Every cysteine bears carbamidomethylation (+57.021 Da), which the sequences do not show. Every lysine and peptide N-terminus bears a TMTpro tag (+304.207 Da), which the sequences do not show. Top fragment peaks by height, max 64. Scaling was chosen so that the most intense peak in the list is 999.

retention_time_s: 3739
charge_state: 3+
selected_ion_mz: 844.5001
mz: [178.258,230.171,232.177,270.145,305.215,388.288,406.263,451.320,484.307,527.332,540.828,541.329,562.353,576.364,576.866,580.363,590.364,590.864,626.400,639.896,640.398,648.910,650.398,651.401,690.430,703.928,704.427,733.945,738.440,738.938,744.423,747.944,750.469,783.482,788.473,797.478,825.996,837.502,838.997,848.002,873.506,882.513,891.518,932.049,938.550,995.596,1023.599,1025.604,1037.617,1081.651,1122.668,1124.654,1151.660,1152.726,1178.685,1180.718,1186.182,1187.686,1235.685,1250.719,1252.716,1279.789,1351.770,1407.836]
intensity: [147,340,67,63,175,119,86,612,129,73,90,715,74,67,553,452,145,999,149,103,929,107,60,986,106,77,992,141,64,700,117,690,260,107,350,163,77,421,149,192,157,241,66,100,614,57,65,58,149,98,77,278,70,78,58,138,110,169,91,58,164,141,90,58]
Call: TKENVVQSVTSVAEK - 99%
Elemental formula: C92[13C]21H194N22[15N]6O35
Mass error: -0.1 ppm
Bonds covered: 13 of 14
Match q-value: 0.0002
Source protein: Gamma-synuclein (Sncg, Q9Z0F7)
Location: 44-58
Precursor neutral mass: 2530.478 Da
Residues whose order the peaks leave open: K2-E3
Peak labels:
590.86  b_5(2+)
704.43  b_7(2+)
651.40  y_3
640.40  b_6(2+)
541.33  b_4(2+)
738.94  b_8-H2O(2+)
747.94  b_8(2+)
938.55  y_6
451.32  y_1
580.36  y_2
837.50  y_5
788.47  b_9-H2O(2+)
1124.65  y_8
750.47  y_4
882.51  b_11-H2O(2+)
848.00  b_10(2+)
305.22  intact tag
1252.72  y_9
797.48  b_9(2+)
1037.62  y_7
839.00  b_10-H2O(2+)
1279.79  b_6
1180.72  b_5
484.31  b_3(2+)
932.05  b_12-H2O(2+)
1081.65  b_4
1235.69  y_9-NH3
1351.77  y_10
406.26  b_1
1152.73  a_5
562.35  y_2-H2O
891.52  b_11(2+)
1407.84  b_7

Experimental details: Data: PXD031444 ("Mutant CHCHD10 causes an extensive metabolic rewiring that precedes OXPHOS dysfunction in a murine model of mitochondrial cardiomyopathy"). The biological source of the sample is Mus musculus. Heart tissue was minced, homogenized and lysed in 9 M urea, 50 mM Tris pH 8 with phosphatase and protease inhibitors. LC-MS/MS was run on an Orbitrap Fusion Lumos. Sample details: material: heart. Proteins were cut into peptides with trypsin. Acquisition details: instrument Orbitrap Fusion Lumos, fragmentation HCD.